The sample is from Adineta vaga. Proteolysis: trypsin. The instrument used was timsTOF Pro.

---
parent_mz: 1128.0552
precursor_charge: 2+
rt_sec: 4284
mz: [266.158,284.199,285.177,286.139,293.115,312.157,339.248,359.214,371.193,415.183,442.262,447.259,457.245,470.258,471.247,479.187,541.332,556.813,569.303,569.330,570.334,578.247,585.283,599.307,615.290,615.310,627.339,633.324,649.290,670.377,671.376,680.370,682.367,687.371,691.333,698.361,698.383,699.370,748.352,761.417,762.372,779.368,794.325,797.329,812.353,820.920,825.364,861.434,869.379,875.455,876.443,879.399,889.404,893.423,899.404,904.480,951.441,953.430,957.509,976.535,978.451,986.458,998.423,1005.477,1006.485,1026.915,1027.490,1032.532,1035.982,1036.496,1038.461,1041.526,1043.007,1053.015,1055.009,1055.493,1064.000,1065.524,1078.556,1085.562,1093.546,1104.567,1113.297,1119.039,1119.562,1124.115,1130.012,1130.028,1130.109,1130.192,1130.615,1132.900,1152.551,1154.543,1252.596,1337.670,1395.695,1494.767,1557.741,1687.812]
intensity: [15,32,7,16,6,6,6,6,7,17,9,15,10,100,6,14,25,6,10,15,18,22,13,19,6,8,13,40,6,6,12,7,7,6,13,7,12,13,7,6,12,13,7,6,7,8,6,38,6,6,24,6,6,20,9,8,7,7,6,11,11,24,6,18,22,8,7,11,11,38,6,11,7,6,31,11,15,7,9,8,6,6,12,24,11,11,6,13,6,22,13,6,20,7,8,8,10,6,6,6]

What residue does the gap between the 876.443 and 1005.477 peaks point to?
Observed difference: 129.034. Matching residue: glutamate (E). Residue mass: 129.043.

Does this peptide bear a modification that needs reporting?
No modification to report.

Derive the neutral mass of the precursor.
2254.096 Da; that is (m/z − 1.00728) times 2.

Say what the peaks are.
284.199 is b3; 286.139 is int. VAD; 415.183 is int. ADVE; 442.262 is a5; 470.258 is b5; 541.332 is a6; 569.330 is b6; 633.324 is y4; 670.377 is a7; 680.370 is b7-H2O; 698.361 is b7; 761.417 is y5; 779.368 is y11^2; 861.434 is b8; 876.443 is y6; 893.423 is b15^2; 986.458 is b16^2; 1005.477 is y7; 1006.485 is y7 13C; 1027.490 is y16-NH3^2; 1035.982 is y16^2; 1055.009 is b17^2; 1085.562 is b10-H2O; 1119.039 is precursor-H2O^2; 1119.562 is precursor-NH3^2; 1152.551 is y8; 1557.741 is y11

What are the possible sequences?
AIVADVEYLEFEDKYWHK [99%]

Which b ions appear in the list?
b3, b5, b6, b7, b8, b15, b16 and b17.

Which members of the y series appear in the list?
y4, y5, y6, y7, y8, y11 and y16.

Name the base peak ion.
The annotation at m/z 470.258 is b5, which stands for the first 5 residues (AIVAD), charge 1+.

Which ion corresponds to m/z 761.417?
m/z 761.417: y5, the last 5 residues (KYWHK), charge 1+.